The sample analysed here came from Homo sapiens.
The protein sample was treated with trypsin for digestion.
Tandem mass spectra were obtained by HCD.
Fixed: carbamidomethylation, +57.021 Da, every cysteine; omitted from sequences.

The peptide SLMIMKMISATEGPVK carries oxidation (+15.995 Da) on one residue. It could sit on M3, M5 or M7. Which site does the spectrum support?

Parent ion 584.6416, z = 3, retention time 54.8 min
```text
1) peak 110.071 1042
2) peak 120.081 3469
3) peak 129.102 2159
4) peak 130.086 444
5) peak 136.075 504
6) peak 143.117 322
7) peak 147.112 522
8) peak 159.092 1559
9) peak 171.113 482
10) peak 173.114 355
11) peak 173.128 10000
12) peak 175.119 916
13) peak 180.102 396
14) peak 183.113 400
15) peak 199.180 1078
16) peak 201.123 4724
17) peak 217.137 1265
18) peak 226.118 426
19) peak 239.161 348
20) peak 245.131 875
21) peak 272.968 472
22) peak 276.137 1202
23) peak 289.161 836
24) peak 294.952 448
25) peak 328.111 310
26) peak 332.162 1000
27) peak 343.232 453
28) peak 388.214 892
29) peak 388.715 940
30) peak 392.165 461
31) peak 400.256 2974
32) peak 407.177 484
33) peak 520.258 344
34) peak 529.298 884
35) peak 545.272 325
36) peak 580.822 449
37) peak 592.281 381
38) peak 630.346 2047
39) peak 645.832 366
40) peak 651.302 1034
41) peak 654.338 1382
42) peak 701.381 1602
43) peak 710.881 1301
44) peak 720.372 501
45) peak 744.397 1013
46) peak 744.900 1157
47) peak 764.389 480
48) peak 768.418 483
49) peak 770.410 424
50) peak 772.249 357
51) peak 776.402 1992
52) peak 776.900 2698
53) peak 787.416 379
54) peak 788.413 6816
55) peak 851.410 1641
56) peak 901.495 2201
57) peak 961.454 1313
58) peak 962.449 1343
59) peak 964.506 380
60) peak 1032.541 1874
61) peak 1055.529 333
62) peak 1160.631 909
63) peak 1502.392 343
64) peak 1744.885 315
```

The ions b3 at 332.162, y12++ at 654.338 and y13++ at 710.881 fit M5 and not M3. Fits M5, not M7: b6 at 720.372, y10 at 1032.541 and y11 at 1160.631. Site = M5; peptide = SLMIM(+15.99)KMISATEGPVK.

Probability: 0.99
Identified fragments:
| m/z | ion |
|---|---|
| 129.102 | y1-H2O |
| 130.086 | y1-NH3 |
| 147.112 | y1 |
| 173.128 | a2 |
| 183.113 | b2-H2O |
| 201.123 | b2 |
| 217.137 | int(LM-CO) |
| 245.131 | int(LM) |
| 276.137 | int(M(+15.99)K) |
| 332.162 | b3 |
| 343.232 | y3 |
| 392.165 | int(MIM(+15.99)) |
| 400.256 | y4 |
| 407.177 | int(M(+15.99)KM) |
| 520.258 | int(MIM(+15.99)K) |
| 529.298 | y5 |
| 580.822 | y11++ |
| 592.281 | b5 |
| 630.346 | y6 |
| 645.832 | y12-NH3++ |
| 654.338 | y12++ |
| 701.381 | y7 |
| 710.881 | y13++ |
| 720.372 | b6 |
| 744.397 | y14-CH4SO++ |
| 744.900 | y14-CH4SO++ isotope |
| 770.410 | y8-H2O |
| 776.402 | y14++ |
| 776.900 | y14++ isotope |
| 787.416 | b7-CH4SO |
| 788.413 | y8 |
| 851.410 | b7 |
| 901.495 | y9 |
| 964.506 | b8 |
| 1032.541 | y10 |
| 1160.631 | y11 |